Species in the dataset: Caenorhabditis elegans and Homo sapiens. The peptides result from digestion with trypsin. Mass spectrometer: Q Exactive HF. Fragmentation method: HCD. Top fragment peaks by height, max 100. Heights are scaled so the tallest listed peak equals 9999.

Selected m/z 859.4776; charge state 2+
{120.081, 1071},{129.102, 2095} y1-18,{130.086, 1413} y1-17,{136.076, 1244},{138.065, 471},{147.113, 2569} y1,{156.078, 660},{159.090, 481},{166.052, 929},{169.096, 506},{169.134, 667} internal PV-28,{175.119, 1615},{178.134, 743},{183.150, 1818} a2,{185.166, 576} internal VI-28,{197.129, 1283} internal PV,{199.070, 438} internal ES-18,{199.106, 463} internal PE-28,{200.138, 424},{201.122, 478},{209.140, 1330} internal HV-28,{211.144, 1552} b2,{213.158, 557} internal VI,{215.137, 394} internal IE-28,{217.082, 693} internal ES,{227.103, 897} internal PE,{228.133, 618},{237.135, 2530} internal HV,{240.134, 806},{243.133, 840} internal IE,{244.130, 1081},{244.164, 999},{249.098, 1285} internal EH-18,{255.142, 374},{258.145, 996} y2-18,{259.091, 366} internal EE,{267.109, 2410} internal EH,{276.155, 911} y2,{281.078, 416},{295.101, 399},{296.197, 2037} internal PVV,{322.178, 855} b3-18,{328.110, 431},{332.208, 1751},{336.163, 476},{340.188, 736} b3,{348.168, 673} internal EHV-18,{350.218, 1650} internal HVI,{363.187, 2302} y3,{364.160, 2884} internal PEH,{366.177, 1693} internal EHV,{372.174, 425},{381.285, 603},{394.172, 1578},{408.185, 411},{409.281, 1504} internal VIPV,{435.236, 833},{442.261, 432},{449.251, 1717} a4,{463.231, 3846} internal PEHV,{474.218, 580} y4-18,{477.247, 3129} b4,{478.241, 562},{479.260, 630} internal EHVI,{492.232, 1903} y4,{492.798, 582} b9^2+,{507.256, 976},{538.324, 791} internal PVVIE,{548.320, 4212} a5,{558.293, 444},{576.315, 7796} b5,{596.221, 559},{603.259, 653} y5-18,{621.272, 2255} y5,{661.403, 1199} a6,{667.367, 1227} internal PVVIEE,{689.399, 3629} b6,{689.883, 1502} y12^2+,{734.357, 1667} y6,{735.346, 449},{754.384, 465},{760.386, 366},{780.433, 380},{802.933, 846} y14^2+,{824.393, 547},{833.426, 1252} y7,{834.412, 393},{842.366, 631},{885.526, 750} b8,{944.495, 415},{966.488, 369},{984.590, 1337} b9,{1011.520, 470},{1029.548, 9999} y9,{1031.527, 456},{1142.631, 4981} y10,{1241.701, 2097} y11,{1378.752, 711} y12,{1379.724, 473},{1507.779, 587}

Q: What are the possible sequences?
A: {"LPEHVIPVVIEESEK": "99%"}

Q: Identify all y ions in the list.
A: y1, y2, y3, y4, y5, y6, y7, y9, y10, y11, y12 and y14.

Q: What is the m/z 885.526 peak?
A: m/z 885.526 is labelled b8, which refers to the first 8 residues (LPEHVIPV), charge 1+.

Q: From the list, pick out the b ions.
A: b2, b3, b4, b5, b6, b8 and b9.

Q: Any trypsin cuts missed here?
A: Zero missed sites.